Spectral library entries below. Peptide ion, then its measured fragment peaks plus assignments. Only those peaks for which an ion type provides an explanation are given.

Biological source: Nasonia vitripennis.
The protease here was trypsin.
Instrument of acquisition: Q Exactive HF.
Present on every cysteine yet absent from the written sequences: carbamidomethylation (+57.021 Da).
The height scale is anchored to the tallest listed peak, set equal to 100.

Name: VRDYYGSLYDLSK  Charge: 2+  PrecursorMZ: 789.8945
	1232.556 : 100 "b10"
	129.102 : 73 "y1-H2O"
	234.145 : 61 "y2"
	147.112 : 54 "y1"
	130.086 : 35 "y1-NH3"
	136.076 : 35 "imm Y"
	347.228 : 34 "y3"
	954.465 : 34 "b8"
	1345.643 : 21 "b11"
	780.886 : 18 "prec-H2O 2+"
	841.379 : 17 "b7"
	462.254 : 16 "y4"
	216.134 : 15 "y2-H2O"
	1432.671 : 15 "b12"
	1117.530 : 14 "b9"
	697.333 : 12 "b5"
	279.096 : 12 "internal DY"
	625.321 : 11 "y5"
Confidence in the match: 0.99

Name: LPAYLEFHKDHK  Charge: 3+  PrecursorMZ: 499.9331
	129.102 : 100 "y1-H2O"
	110.072 : 44 "imm H"
	120.081 : 35 "imm F"
	136.076 : 34 "imm Y"
	284.171 : 32 "y2"
	147.112 : 32 "y1"
	462.236 : 29 "y11 3+"
	644.326 : 29 "y10 2+"
	527.287 : 25 "y4"
	635.321 : 23 "y10-H2O 2+"
	130.086 : 22 "y1-NH3"
	692.854 : 21 "y11 2+"
	183.149 : 18 "a2"
	608.807 : 18 "y9 2+"
	266.160 : 17 "y2-H2O"
Confidence in the match: 0.99